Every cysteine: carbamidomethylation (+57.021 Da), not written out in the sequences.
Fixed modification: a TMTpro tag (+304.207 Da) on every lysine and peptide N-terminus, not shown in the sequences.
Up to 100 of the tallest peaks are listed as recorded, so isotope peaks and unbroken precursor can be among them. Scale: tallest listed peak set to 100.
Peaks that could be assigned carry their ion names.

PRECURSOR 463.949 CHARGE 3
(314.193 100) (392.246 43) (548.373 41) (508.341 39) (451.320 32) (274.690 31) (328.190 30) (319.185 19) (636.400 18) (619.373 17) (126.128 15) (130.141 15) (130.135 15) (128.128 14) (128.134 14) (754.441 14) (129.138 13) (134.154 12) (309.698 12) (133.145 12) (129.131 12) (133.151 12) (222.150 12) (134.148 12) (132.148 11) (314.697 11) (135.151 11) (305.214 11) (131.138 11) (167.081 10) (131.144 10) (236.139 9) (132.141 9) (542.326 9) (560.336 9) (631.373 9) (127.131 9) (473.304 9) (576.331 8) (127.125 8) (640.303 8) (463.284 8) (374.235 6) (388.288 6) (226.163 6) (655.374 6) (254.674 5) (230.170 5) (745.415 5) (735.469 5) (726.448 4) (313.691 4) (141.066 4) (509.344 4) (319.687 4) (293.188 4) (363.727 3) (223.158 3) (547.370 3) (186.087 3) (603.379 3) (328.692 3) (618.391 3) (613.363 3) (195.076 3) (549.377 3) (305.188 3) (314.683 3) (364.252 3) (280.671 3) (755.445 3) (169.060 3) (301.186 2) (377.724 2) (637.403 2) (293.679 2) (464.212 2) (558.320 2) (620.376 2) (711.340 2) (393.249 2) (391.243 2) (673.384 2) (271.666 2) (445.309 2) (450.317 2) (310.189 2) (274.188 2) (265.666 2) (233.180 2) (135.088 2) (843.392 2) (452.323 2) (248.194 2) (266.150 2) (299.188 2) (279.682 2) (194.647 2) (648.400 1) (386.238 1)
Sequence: unknown
Observed mass: 1388.825 Da

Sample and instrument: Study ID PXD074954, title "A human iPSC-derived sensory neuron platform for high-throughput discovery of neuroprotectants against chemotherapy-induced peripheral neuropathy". The sample was prepared from Homo sapiens. Experimental condition: run type: fraction series; extract: Fe-NTA phosphopeptide enrichment; fraction: 20. The proteins had been digested by trypsin. Which instrument and fragmentation? Orbitrap Ascend and HCD.